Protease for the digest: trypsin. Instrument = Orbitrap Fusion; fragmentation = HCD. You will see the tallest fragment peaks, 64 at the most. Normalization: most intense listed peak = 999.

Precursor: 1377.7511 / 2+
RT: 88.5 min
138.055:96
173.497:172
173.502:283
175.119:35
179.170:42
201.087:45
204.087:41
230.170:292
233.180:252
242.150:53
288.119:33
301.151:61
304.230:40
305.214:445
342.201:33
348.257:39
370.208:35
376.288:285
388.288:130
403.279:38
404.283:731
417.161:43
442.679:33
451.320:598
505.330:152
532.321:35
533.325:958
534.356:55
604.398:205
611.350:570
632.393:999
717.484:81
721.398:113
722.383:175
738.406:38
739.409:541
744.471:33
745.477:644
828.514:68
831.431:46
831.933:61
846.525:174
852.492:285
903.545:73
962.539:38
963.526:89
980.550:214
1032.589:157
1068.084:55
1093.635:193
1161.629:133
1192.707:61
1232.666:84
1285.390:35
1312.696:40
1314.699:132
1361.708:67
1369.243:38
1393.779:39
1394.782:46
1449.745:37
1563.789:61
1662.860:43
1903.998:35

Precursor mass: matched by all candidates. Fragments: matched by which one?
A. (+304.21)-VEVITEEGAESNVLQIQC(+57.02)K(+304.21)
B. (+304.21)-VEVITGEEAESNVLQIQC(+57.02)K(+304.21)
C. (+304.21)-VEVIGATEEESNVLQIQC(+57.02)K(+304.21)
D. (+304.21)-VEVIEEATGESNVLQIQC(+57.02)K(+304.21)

It's B: (+304.21)-VEVITGEEAESNVLQIQC(+57.02)K(+304.21). b and y ions matched: 16 for A, 18 for B, 14 for C and 14 for D.

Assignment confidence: very likely, 90%
Peak identities:
m/z 201.087: int EA
m/z 242.150: int LQ
m/z 288.119: int TGE
m/z 301.151: int SNV
m/z 305.214: tag ion
m/z 342.201: int EVI
m/z 370.208: int QIQ
m/z 376.288: a1
m/z 404.283: b1
m/z 417.161: int TGEE
m/z 451.320: y1
m/z 505.330: a2
m/z 533.325: b2
m/z 604.398: a3
m/z 611.350: y2
m/z 632.393: b3
m/z 717.484: a4
m/z 721.398: y3-H2O
m/z 722.383: y3-NH3
m/z 739.409: y3
m/z 745.477: b4
m/z 828.514: b5-H2O
m/z 846.525: b5
m/z 852.492: y4
m/z 903.545: b6
m/z 963.526: y5-NH3
m/z 980.550: y5
m/z 1032.589: b7
m/z 1093.635: y6
m/z 1161.629: b8
m/z 1192.707: y7
m/z 1232.666: b9
m/z 1361.708: b10
m/z 1369.243: parent-NH3++
m/z 1393.779: y9
m/z 1394.782: y9 isotope